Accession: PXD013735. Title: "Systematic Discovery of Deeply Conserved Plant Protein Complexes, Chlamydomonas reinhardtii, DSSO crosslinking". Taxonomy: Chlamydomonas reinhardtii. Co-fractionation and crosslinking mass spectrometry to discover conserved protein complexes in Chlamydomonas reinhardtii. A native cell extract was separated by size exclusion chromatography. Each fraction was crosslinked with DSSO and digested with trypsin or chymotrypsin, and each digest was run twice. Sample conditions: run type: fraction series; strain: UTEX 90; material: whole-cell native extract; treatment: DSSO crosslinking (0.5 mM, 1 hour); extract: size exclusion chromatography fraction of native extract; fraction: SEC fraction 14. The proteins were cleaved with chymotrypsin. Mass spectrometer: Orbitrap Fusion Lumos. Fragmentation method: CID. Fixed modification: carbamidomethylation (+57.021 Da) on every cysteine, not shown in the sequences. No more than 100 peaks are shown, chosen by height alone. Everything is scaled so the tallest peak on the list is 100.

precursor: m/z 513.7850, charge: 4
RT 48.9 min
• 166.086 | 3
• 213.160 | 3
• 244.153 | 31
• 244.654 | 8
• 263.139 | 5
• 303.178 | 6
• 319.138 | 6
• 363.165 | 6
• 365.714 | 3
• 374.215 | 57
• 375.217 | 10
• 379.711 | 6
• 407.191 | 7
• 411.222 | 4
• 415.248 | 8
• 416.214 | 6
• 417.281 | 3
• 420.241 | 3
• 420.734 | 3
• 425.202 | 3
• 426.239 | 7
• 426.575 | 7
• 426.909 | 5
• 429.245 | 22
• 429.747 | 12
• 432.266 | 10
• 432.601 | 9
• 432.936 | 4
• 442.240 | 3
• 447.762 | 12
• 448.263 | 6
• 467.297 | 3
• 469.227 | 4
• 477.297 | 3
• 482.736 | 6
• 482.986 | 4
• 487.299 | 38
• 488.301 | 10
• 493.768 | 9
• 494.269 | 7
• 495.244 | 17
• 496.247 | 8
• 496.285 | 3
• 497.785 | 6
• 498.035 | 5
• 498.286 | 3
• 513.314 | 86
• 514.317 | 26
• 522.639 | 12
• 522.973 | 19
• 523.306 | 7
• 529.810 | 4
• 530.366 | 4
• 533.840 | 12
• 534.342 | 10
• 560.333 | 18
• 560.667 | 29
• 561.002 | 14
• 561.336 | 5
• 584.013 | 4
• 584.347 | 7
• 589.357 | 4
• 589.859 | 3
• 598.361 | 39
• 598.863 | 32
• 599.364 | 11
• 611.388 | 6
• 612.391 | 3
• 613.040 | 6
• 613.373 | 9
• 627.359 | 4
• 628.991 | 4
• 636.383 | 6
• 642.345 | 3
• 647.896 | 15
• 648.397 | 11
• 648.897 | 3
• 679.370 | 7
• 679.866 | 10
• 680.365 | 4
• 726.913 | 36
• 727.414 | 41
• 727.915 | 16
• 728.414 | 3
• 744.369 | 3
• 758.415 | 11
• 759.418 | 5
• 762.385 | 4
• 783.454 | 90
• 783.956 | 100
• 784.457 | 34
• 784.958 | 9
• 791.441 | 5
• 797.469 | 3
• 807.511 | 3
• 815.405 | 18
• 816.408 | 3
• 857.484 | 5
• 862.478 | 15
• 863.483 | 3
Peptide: AGAKVKELYGM(ox)AESALAKAK
ID confidence: good, 90%
Calculated monoisotopic mass: 2051.1085 Da
Precursor mass error: +1.2 ppm
Explained intensity: 2%
Source protein: Uncharacterized protein (CHLRE_12g549350v5, A0A2K3D6A0)
Location: 268-287
Protein's organism: Chlamydomonas reinhardtii
Measured neutral mass: 2051.111 Da
Residues whose order the peaks leave open: A1-A15, A17-K20
Annotated peaks: y4 417.28 | prec-CH4SO++++ 497.79 | prec-CH4SO++++ M+1 498.04 | prec-CH4SO++++ M+2 498.29 | y5 530.37